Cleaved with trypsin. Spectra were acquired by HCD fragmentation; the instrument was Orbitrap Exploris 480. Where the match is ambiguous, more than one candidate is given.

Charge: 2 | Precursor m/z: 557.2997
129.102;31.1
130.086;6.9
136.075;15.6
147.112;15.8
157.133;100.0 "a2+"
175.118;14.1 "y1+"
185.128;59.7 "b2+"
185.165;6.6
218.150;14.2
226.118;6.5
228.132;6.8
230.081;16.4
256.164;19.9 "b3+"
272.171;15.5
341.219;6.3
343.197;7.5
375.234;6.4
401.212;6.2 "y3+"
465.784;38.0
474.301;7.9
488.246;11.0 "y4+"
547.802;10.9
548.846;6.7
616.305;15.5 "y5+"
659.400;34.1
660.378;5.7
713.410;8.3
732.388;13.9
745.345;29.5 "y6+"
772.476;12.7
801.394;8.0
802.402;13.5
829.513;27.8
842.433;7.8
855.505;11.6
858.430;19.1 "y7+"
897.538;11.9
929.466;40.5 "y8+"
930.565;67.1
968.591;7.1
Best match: AIALEQSPER (0.70); or AIAIEQSPER (0.25)
Leucine and isoleucine cannot be told apart here.
Observed mass: 1112.585 Da